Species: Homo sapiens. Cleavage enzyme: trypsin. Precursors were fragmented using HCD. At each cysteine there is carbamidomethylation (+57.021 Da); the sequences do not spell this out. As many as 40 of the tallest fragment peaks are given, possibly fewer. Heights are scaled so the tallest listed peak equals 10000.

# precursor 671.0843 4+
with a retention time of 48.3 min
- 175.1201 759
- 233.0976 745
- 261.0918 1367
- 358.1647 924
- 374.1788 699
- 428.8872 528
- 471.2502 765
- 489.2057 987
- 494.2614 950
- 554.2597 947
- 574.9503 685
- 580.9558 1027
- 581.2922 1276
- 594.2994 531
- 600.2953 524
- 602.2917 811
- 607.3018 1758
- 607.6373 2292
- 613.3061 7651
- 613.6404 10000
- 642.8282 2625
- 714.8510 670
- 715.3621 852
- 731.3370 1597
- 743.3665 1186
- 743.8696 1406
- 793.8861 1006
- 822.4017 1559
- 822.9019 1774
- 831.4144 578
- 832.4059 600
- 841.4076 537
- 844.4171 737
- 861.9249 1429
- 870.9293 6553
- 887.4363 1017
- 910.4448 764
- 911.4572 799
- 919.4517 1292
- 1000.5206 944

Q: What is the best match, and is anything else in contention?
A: MELDLELPPGTGGSPAEGGGSGGGGGLRR (high, 99%)

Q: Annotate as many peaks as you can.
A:
613.6404,y22+++ M+1
613.3061,y22+++
870.9293,y21++
642.8282,y15++
822.9019,y20++ M+1
731.3370,b6+
822.4017,y20++
861.9249,y21-H2O++
743.8696,y18++ M+1
261.0918,b2+
919.4517,y22++
581.2922,y21+++ M+1
743.3665,y18++
580.9558,y21+++
793.8861,y19++
489.2057,b4+
494.2614,y12++
358.1647,int ELD
602.2917,b5+
471.2502,int ELDL
910.4448,y22-H2O++
175.1201,y1+
233.0976,a2+
844.4171,b7+
374.1788,b3+
714.8510,y17++
594.2994,y14++
428.8872,y15+++

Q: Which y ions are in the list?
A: y1, y12, y14, y15, y17, y18, y19, y20, y21 and y22.

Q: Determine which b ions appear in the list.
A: b2, b3, b4, b5, b6 and b7.